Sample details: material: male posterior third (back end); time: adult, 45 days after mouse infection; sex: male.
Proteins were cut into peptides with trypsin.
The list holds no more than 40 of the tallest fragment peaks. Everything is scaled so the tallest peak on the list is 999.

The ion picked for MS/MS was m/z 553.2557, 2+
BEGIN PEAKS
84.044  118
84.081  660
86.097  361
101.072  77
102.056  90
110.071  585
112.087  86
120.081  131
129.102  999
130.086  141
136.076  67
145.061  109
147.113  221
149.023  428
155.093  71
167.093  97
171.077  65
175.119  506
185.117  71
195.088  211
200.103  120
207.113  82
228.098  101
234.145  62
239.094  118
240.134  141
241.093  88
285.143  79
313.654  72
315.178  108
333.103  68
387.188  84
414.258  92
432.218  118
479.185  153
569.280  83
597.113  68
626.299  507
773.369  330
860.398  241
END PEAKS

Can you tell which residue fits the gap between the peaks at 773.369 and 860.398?
Observed 87.029, residue mass 87.032, matched to serine (S).

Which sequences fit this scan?
SGTSFGHQER [99%]

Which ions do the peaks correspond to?
175.119 y1, 432.218 y3, 569.280 y4, 626.299 y5, 313.654 y5^2, 773.369 y6, 387.188 y6^2, 860.398 y7, 145.061 b2, 228.098 b3-H2O, 84.044 immonium E-H2O, 101.072 immonium Q, 102.056 immonium E, 110.071 immonium H, 112.087 immonium R-NH3, 120.081 immonium F